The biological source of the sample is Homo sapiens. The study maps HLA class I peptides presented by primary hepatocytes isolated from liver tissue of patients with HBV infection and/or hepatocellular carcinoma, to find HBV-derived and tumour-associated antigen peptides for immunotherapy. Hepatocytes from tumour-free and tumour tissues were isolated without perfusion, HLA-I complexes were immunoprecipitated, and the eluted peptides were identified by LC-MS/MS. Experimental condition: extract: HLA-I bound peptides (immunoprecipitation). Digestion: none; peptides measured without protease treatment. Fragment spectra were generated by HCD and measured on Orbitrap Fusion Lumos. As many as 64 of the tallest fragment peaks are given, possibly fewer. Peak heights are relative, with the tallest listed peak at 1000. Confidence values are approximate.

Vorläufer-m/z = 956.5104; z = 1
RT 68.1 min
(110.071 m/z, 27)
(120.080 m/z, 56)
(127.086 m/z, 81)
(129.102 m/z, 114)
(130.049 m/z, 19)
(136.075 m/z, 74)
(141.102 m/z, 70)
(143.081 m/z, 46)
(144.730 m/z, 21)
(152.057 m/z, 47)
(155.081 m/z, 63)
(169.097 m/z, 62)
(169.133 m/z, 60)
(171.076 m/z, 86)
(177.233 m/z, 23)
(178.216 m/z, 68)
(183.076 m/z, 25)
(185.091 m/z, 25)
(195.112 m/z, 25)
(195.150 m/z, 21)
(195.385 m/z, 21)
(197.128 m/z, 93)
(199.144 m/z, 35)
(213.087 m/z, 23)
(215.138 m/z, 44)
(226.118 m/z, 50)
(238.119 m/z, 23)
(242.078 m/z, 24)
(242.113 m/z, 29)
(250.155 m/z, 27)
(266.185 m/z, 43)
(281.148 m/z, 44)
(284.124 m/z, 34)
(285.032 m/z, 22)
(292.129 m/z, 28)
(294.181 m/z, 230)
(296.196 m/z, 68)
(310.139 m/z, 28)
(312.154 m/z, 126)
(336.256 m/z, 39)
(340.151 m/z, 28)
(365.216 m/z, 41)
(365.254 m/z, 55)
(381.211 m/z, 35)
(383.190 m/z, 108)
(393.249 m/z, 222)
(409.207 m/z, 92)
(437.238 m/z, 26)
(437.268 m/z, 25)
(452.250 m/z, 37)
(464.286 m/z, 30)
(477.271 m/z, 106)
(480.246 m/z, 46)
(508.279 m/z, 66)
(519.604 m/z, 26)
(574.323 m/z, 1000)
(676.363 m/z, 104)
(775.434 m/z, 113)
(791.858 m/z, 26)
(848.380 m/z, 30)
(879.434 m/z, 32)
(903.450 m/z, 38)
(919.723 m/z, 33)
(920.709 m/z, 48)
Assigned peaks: Y immonium 136.075, a2 141.102, b2 169.097, y2 281.148, PPV internal 294.181, PVV internal 296.196, DPP internal 310.139, PVD internal 312.154, b4 383.190, PPVV internal 393.249, PVDP internal 409.207, a5 452.250, y4 477.271, b5 480.246, y5 574.323, b7 676.363, b8 775.434
Proposed sequence: APVDPPVVY 0.99
Modified residues: none
Calculated mass: 955.5015 Da
Precursor error: +1.7 ppm
Intensity explained: 57%
Backbone bonds with an ion: 5 of 8
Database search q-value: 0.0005
Source protein: Polyhomeotic-like protein 3 (PHC3, Q8NDX5)
Measured neutral mass: 955.503 Da